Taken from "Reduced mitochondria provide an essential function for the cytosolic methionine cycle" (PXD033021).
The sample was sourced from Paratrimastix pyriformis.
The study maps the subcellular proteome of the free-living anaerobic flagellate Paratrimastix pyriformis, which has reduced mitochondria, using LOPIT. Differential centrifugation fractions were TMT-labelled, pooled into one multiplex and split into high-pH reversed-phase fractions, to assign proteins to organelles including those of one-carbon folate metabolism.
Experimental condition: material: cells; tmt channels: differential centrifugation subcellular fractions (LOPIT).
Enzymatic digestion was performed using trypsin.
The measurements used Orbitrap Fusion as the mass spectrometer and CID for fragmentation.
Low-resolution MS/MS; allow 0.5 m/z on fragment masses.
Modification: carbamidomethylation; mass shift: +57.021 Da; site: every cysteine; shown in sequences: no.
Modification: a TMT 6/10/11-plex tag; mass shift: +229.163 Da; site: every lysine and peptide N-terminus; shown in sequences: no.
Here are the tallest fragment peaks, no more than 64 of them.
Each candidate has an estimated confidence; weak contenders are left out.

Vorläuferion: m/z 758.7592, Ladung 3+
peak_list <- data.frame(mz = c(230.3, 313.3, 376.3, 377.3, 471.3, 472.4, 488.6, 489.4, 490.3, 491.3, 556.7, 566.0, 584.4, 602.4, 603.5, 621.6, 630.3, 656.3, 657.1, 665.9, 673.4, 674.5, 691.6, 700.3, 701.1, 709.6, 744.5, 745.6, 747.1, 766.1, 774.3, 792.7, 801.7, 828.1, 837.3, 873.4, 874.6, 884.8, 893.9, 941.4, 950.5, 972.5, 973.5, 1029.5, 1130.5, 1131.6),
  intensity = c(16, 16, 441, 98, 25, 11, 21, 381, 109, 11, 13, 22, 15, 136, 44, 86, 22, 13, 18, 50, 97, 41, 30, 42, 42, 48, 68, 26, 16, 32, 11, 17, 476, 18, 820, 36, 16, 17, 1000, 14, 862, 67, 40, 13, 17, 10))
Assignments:
* 376.3 = y1
* 377.3 = y1+i
* 471.3 = y2-18
* 489.4 = y2
* 490.3 = y2+i
* 566.0 = b9(2+)
* 602.4 = y3
* 603.5 = y3+i
* 621.6 = b10-18(2+)
* 630.3 = b10(2+)
* 665.9 = b11(2+)
* 673.4 = y4
* 674.5 = y4+i
* 700.3 = b12-18(2+)
* 709.6 = b12(2+)
* 744.5 = y5
* 745.6 = y5+i
* 766.1 = b13(2+)
* 801.7 = b14(2+)
* 837.3 = y15(2+) or b15(2+)
* 873.4 = b6
* 874.6 = b6+i
* 893.9 = b16(2+)
* 972.5 = b7
* 973.5 = b7+i
* 1029.5 = b8
* 1130.5 = b9
* 1131.6 = b9+i
Proposed sequence: DQEGDVVGTEASLAALLK (99%)
PTMs: only the fixed ones; Calculated monoisotopic mass: 2273.2520 Da; Matched intensity: 79%; Bond coverage: 12 of 17; Organism: Paratrimastix pyriformis; Observed mass: 2273.256 Da